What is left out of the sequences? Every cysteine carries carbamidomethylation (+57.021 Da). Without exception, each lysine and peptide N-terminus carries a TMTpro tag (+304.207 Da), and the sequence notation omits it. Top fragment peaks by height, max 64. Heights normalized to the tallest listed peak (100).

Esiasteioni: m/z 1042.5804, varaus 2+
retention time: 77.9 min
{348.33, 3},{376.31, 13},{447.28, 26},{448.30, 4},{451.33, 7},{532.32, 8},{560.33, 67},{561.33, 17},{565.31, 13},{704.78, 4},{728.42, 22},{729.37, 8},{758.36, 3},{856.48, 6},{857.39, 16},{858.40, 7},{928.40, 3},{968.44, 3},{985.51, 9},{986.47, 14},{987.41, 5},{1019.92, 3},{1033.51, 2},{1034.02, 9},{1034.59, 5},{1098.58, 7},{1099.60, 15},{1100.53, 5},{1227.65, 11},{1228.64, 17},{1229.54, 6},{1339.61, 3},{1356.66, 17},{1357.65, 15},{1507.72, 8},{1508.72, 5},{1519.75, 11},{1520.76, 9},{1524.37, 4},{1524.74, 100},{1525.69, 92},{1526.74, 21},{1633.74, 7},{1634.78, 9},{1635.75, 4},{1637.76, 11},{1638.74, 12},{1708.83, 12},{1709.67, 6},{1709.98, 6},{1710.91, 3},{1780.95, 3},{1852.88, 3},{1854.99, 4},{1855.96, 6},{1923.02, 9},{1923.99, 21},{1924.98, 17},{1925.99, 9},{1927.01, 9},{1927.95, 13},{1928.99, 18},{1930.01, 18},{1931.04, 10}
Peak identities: 1524.74 is y10 | 1525.69 is y10 isotope | 560.33 is b3 | 447.28 is b2 | 728.42 is y3 or b5 | 1356.66 is y8 or b10 | 1228.64 is y7 | 561.33 is b3 isotope | 857.39 is y4 | 1099.60 is y6 | 986.47 is y5 | 376.31 is b1 | 565.31 is y2 | 1638.74 is y11 isotope | 1708.83 is y12 | 1519.75 is b11 | 1637.76 is y11 | 1227.65 is b9 | 985.51 is b7 | 1520.76 is b11 isotope | 1507.72 is y10-NH3 | 532.32 is a3 | 1098.58 is b8 | 858.40 is y4 isotope | 451.33 is y1 | 1633.74 is b12 | 1709.67 is y12 isotope | 856.48 is b6 | 1229.54 is y7 isotope | 1100.53 is y6 isotope | 987.41 is y5 isotope | 1508.72 is y10-NH3 isotope | 448.30 is b2 isotope | 348.33 is a1 | 1033.51 is precursor-H2O++
Possible identities:
- AALPAQELEEYNK (confident)
Mods: only the fixed ones; Molecular formula: C81[13C]14H152N18[15N]4O29; Precursor mass error: +0.8 ppm; Matched intensity: 71%; Bonds covered: 9 of 12; Observed mass: 2083.146 Da; Residues the ladder does not order: P4-Q6, E10-Y11

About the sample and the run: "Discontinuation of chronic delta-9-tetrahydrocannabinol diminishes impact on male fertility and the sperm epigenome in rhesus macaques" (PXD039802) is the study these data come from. The sample was prepared from Macaca mulatta. Sample conditions: run type: fraction series; material: seminal fluid; mixed conditions: pre-THC, moderate THC, heavy THC and post-discontinuation samples plus pooled reference. The peptides result from digestion with trypsin. Acquisition instrument: Orbitrap Fusion. Fragment masses are of low resolution, good to about 0.5 m/z.